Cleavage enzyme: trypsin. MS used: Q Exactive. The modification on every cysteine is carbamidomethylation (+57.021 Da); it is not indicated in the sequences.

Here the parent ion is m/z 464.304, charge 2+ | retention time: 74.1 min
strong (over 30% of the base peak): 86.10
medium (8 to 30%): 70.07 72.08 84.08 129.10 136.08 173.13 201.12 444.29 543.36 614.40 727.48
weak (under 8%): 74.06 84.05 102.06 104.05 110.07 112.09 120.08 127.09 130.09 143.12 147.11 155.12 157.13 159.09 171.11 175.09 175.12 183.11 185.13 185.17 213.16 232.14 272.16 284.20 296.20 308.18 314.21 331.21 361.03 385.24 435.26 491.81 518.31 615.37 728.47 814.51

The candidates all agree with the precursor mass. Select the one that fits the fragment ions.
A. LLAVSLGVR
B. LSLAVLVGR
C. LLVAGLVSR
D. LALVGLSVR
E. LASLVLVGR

B, peptide LSLAVLVGR.

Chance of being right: 99%
Peaks accounted for: y1 175.12, y2 232.14, y3 331.21, y4 444.29, y5 543.36, y6 614.40, y7 727.48, y8 814.51, b2 201.12, b3 314.21, b4 385.24, b2-H2O 183.11, b3-H2O 296.20, a2 173.13, int AV-CO 143.12, int LA-CO 157.13, int AV 171.11, int LA 185.13, int VL-CO 185.17, int VL 213.16, int SLA 272.16, int LAV 284.20, immonium V 72.08, immonium L/I 86.10, immonium R-NH3 112.09